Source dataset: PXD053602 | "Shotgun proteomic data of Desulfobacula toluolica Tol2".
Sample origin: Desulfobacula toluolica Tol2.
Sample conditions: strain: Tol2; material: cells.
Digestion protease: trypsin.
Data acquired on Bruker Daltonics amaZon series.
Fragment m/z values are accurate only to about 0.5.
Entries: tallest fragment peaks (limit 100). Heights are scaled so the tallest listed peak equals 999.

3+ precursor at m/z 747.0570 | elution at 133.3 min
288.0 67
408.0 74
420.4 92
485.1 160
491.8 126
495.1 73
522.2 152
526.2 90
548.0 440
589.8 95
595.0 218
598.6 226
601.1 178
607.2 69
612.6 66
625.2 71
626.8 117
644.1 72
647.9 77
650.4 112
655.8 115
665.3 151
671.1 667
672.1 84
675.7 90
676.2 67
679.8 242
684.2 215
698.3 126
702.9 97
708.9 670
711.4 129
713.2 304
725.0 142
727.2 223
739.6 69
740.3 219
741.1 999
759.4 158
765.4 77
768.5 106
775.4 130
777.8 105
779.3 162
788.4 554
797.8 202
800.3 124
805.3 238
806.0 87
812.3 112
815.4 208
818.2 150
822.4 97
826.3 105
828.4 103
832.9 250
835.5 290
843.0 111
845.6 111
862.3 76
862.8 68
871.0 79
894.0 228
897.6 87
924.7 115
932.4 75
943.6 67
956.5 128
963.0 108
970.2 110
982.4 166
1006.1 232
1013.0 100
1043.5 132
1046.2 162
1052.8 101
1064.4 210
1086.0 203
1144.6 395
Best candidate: DLPIHGLVHITGGGIDENIIR - 99%
Cleavages seen: 10 of 20; Organism: Desulfobacula toluolica; Observed mass: 2238.149 Da; Residues whose order the peaks leave open: P3-V8, G14-I15, D16-E17, N18-I19, I20-R21
Annotation:
708.9,y20+++
671.1,y19+++
548.0,b10++
1144.6,y11
1006.1,y19++
982.4,b9
759.4,y6
522.2,y10++
1043.5,y10
491.8,b9++
655.8,b13++
845.6,b8
862.8,b17++
288.0,y2